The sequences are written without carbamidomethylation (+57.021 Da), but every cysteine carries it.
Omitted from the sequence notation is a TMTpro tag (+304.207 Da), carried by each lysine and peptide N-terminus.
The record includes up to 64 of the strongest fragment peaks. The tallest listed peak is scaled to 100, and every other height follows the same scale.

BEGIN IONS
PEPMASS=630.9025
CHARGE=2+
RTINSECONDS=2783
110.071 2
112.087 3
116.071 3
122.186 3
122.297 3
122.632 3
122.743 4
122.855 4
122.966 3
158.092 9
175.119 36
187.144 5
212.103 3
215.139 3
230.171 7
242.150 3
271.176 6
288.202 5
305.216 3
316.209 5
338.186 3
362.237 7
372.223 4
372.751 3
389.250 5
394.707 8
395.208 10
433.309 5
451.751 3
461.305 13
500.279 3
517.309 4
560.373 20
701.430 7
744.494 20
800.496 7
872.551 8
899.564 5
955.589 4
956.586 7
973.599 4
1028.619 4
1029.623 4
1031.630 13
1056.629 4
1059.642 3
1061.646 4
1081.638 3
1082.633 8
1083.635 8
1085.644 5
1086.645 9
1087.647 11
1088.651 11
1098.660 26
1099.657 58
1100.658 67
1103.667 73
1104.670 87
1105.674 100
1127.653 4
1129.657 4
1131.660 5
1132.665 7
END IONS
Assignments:
| m/z | ion |
|---|---|
| 175.12 | y1 |
| 288.20 | y2 |
| 389.25 | y3 |
| 517.31 | y4 |
| 701.43 | y6 |
| 800.50 | y7 |
| 899.56 | y8 |
| 362.24 | b1 |
| 461.31 | b2 |
| 560.37 | b3 |
| 744.49 | b5 |
| 872.55 | b6 |
| 973.60 | b7 |
| 158.09 | y1-NH3 |
| 271.18 | y2-NH3 |
| 372.22 | y3-NH3 |
| 500.28 | y4-NH3 |
| 955.59 | b7-H2O |
| 433.31 | a2 |
| 112.09 | imm. R-NH3 |
| 305.22 | whole tag |
Candidate sequences:
#1 GVVALQTLR (confidence 0.99)
Mods: only the fixed ones | Precursor error: +1.5 ppm | Intensity explained: 23% | Bond coverage: 7 of 8 | From protein: Calcium-independent phospholipase A2-gamma (PNPLA8, Q9NP80) | Residues: 454-462 | Organism: Homo sapiens | Order not fixed by the main ion series: A4-L5

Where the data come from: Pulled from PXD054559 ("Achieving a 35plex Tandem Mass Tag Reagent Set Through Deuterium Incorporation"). Organism of origin: Homo sapiens. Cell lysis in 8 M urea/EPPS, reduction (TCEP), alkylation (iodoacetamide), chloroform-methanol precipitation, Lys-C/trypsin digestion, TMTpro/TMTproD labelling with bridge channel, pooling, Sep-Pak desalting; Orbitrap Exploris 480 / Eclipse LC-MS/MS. Conditions of this sample: material: cells. Enzyme: trypsin. Fragmented by HCD.